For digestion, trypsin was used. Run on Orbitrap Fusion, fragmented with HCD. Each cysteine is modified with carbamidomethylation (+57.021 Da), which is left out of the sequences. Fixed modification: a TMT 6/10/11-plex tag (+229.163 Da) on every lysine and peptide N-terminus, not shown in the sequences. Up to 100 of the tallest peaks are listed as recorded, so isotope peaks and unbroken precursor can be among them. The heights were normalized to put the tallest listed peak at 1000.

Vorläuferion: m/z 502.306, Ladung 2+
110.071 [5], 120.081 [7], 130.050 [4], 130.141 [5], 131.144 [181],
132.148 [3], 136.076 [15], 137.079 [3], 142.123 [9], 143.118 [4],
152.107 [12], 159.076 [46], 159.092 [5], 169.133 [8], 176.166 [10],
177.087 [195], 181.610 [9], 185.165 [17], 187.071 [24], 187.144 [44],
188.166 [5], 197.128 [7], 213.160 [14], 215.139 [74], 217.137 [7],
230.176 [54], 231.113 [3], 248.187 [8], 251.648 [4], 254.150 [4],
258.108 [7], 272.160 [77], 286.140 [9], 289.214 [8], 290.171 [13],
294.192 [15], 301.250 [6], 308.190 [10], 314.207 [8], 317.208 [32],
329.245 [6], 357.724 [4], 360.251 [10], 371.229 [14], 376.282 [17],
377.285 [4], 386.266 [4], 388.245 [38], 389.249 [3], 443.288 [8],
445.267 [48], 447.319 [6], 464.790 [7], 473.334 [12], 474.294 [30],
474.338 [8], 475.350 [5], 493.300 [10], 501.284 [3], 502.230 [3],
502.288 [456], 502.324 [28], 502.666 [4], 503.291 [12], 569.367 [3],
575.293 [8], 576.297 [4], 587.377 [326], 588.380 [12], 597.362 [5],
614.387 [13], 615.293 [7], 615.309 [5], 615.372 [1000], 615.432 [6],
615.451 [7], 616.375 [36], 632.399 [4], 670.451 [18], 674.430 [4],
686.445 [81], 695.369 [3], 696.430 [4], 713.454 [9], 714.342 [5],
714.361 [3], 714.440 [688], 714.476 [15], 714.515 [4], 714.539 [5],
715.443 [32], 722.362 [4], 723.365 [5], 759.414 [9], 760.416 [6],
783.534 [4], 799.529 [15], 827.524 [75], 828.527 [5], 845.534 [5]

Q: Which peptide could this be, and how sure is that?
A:
1) SAGGIVLTG, 99%

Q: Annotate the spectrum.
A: 177.09 -> y2; 290.17 -> y3; 317.21 -> b1; 388.25 -> b2; 445.27 -> b3; 615.37 -> b5; 714.44 -> b6; 827.52 -> b7; 159.08 -> y2-H2O; 272.16 -> y3-H2O; 371.23 -> y4-H2O; 597.36 -> b5-H2O; 696.43 -> b6-H2O; 289.21 -> a1; 360.25 -> a2; 587.38 -> a5; 686.45 -> a6; 799.53 -> a7; 493.30 -> p-H2O++; 185.17 -> int(IV-CO); 187.14 -> int(LT-CO); 197.13 -> int(LT-H2O); 213.16 -> int(IV); 215.14 -> int(LT); 314.21 -> int(VLT); 130.14 -> reporter; 131.14 -> reporter; 132.15 -> reporter iso1; 389.25 -> b2 iso1; 588.38 -> a5 iso1; 616.38 -> b5 iso1; 828.53 -> b7 iso1

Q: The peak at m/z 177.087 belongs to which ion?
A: You are looking at y2 at m/z 177.087, which corresponds to the last 2 residues (TG), charge 1+.

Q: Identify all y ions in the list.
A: y2 and y3.

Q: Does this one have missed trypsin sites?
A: Zero missed sites.